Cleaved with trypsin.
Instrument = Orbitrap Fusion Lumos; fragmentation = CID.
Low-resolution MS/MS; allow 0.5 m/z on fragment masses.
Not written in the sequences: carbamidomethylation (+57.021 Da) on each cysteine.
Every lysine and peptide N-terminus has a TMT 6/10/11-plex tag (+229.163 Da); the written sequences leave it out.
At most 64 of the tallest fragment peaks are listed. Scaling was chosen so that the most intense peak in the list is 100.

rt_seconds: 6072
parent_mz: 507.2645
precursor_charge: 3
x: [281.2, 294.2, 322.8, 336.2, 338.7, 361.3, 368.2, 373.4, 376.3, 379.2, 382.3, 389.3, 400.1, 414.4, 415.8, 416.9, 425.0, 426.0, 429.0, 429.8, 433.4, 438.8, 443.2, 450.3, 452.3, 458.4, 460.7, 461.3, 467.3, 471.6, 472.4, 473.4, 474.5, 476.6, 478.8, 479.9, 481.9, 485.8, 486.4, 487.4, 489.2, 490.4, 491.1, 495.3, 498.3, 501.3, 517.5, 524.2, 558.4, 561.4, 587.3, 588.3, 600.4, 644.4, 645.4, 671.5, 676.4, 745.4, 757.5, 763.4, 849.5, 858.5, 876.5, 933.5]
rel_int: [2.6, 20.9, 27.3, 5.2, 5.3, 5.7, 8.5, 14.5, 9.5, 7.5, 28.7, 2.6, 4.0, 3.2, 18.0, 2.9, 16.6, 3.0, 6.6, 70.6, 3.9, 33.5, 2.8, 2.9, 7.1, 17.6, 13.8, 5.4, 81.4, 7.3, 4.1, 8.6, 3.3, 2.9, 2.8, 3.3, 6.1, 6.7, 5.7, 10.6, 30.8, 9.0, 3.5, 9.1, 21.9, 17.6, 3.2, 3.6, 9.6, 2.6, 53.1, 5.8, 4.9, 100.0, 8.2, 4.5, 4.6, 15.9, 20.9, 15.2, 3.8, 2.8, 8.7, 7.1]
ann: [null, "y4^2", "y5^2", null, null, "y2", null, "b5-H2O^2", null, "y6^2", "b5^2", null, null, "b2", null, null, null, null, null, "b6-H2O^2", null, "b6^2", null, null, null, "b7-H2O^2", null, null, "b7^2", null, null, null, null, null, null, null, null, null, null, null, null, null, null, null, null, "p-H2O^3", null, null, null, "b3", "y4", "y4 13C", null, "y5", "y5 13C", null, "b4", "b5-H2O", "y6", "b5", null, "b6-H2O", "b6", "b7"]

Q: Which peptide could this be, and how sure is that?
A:
1. ALM[Oxidation]DSLGPEWR	secure